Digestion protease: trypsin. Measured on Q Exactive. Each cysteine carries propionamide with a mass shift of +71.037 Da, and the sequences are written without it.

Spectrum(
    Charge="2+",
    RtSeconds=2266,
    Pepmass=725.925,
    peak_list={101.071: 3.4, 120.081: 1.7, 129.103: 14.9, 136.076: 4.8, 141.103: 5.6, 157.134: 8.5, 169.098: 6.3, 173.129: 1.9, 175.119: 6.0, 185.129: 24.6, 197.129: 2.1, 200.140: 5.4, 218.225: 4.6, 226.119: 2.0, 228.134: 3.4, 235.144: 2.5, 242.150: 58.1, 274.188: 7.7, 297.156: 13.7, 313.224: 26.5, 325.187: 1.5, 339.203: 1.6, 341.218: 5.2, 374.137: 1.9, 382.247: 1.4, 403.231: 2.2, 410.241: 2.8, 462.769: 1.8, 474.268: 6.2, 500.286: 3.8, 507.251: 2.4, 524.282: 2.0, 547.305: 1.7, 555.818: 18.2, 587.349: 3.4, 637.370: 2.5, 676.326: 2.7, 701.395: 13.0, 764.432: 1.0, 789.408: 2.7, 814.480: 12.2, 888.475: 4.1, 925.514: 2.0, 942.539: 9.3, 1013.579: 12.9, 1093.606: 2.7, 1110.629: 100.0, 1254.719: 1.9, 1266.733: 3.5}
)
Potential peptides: {"IAGVPAQINIAEVR": "99%"}
Modifications: none; Monoisotopic mass: 1449.8304 Da; Intensity explained: 86%; Bond coverage: 12 of 13; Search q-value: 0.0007; Specificity: one end was not made by the enzyme
Explained peaks: 101.071 -> immonium Q; 141.103 -> internal PA-28; 157.134 -> a2; 169.098 -> internal PA; 175.119 -> y1; 185.129 -> b2; 197.129 -> internal VP; 200.140 -> internal IN-28; 228.134 -> internal IN; 242.150 -> b3; 274.188 -> y2; 297.156 -> internal PAQ; 313.224 -> a4; 325.187 -> internal AGVP; 341.218 -> b4; 403.231 -> y3; 410.241 -> internal PAQI; 462.769 -> y8-18^2; 474.268 -> y4; 524.282 -> internal PAQIN; 547.305 -> y10-17^2; 555.818 -> y10^2; 587.349 -> y5; 637.370 -> b7; 701.395 -> y6; 814.480 -> y7; 925.514 -> y8-17; 942.539 -> y8; 1013.579 -> y9; 1093.606 -> y10-17; 1110.629 -> y10